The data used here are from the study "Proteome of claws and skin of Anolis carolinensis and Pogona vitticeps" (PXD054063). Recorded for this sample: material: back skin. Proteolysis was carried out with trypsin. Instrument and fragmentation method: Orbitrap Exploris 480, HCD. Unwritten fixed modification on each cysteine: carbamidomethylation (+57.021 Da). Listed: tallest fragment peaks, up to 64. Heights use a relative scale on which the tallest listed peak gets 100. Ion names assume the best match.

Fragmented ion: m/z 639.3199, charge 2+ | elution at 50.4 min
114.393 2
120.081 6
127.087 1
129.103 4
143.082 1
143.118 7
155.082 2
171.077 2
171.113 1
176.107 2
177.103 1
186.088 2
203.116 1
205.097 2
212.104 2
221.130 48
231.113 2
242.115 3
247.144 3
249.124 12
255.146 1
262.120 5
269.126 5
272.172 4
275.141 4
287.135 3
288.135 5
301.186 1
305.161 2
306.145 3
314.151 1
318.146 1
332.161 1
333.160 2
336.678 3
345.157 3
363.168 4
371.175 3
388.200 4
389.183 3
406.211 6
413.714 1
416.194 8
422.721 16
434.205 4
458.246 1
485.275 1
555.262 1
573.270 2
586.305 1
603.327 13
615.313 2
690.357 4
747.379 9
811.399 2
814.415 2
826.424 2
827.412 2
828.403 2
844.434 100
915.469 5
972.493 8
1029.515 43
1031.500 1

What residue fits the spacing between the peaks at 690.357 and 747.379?
Here the gap is 57.022, a match for glycine (G) with its residue mass of 57.021.

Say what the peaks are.
120.081 (imm(F)), 127.087 (PG-28 internal), 155.082 (PG internal), 177.103 (FG-28 internal), 186.088 (GGA internal), 205.097 (FG internal), 221.130 (a2), 231.113 (b2-18), 242.115 (PGS internal), 249.124 (b2), 255.146 (y2-17), 262.120 (FGG internal), 272.172 (y2), 288.135 (b3-18), 306.145 (b3), 314.151 (PSF-18 internal), 332.161 (PSF internal), 333.160 (FGGA internal), 336.678 (y6-18(2+)), 345.157 (b4-18), 363.168 (b4), 406.211 (a5), 413.714 (y8-18(2+)), 416.194 (b5-18), 422.721 (y8(2+)), 434.205 (b5), 573.270 (PGSPSF internal), 586.305 (y5-17), 603.327 (y5), 690.357 (y6), 747.379 (y7), 826.424 (y8-18), 827.412 (y8-17), 844.434 (y8), 915.469 (y9), 972.493 (y10), 1029.515 (y11)

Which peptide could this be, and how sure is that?
- TFGGAPGSPSFPR	firm

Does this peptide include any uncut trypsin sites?
Missed sites: 0.

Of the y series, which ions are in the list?
y2, y5, y6, y7, y8, y9, y10 and y11.

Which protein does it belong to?
Desmin (DES, A0A6J0THG0, Pogona vitticeps), residues 17 to 29.

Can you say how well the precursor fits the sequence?
Since the calculated m/z is 639.3173, the error works out to +4.1 ppm.